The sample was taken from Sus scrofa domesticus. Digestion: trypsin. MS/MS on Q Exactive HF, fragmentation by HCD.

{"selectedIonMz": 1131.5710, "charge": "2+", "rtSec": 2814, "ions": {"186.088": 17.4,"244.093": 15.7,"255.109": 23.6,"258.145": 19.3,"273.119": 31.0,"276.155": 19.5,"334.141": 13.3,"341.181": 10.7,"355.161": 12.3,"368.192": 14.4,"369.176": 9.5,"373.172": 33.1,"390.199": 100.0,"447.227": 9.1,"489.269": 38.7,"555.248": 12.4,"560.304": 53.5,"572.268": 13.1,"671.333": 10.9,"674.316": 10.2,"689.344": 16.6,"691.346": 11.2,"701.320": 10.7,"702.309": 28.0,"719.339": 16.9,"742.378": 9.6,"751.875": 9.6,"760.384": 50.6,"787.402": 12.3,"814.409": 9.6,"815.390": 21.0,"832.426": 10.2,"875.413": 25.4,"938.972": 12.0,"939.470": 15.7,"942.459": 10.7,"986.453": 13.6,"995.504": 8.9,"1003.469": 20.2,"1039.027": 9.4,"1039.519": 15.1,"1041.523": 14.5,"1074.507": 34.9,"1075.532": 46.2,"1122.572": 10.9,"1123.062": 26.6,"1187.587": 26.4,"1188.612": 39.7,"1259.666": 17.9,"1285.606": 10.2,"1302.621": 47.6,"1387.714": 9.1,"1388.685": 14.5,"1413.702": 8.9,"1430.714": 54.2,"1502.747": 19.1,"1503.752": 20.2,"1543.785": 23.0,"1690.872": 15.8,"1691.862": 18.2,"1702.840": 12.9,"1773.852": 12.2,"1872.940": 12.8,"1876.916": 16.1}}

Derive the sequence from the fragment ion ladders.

Precursor record: m/z 1131.5710 | charge 2+ | neutral mass 2261.127 Da.

y fragments, read from the C-terminus, starting with one water and one proton (19.018):
y2 276.155: +257.137 = a gap that may be E + K, or R + T (this step gives no order)
y3 390.199: +114.044 = N
y4 489.269: +99.070 = V
y5 560.304: +71.035 = A
y6 689.344: +129.040 = E
y7 760.384: +71.040 = A
y8 875.413: +115.029 = D
y9 1003.469: +128.056 = Q
y10 1074.507: +71.038 = A
y11 1187.587: +113.080 = L/I
y12 1302.621: +115.034 = D
y13 1430.714: +128.093 = K
y14 1543.785: +113.071 = L/I
y15 1690.872: +147.087 = F
How far from the last y ion to MH+? 571.26 = a stretch of undetermined residues

b ladder, starting at 1.007 for a proton, read from the N-terminus:
b2 186.088: +185.081 = a gap that may be A + N, or G + Q (this step gives no order)
b3 273.119: +87.031 = S
b ion 572.268: +299.149 = a gap that may be L/I + W (this step gives no order)
b ion 719.339: +147.071 = F
b ion 832.426: +113.087 = L/I
b ion 1075.532: +243.106 = a gap that may be D + K, or G + W (this step gives no order)
b ion 1188.612: +113.080 = L/I
b ion 1259.666: +71.054 = A
b ion 1387.714: +128.048 = Q
b ion 1502.747: +115.033 = D
b ion 1702.840: +200.093 = a gap that may be A + E (this step gives no order)
b ion 1872.940: +170.100 = a gap that may be A + V, or G + L/I (this step gives no order)
End of the b ladder to MH+ - H2O: 371.18 = a stretch of undetermined residues

These steps get as far as <gap 185.081>S<gap 299.149>FLKDLAQDAEAVN<gap 257.137>, leaving the gaps open. L stands for leucine or isoleucine, which have the same mass.

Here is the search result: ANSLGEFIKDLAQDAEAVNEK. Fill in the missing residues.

185.081: AN, 185.080 by calculation
299.149: LGE, 299.148 by calculation
257.137: EK, 257.138 by calculation
Calculated mass 2261.118 Da; observed 2261.127 Da.

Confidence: 99%
What each peak is: 186.088: b2+; 244.093: int QD; 255.109: b3-H2O+; 258.145: y2-H2O+; 273.119: b3+; 276.155: y2+; 334.141: int GEF; 368.192: b4-H2O+; 369.176: b4-NH3+; 373.172: y3-NH3+; 390.199: y3+; 447.227: int LGEF; 489.269: y4+; 555.248: b6-NH3+; 560.304: y5+; 572.268: b6+; 671.333: y6-H2O+; 689.344: y6+; 691.346: a7+; 701.320: b7-H2O+; 702.309: b7-NH3+; 719.339: b7+; 742.378: y7-H2O+; 751.875: b14++; 760.384: y7+; 787.402: b15++; 814.409: b8-H2O+; 815.390: b8-NH3+; 832.426: b8+; 875.413: y8+; 938.972: y17++; 939.470: y17++ M+1; 986.453: y9-NH3+; 995.504: y18++; 1003.469: y9+; 1039.027: y19++; 1074.507: y10+; 1075.532: b10+; 1122.572: precursor-H2O++; 1123.062: precursor-NH3++; 1187.587: y11+; 1188.612: b11+; 1259.666: b12+; 1285.606: y12-NH3+; 1302.621: y12+; 1387.714: b13+; 1413.702: y13-NH3+; 1430.714: y13+; 1502.747: b14+; 1503.752: b14+ M+1; 1543.785: y14+; 1690.872: y15+; 1691.862: y15+ M+1; 1702.840: b16+; 1773.852: b17+; 1872.940: b18+; 1876.916: y17+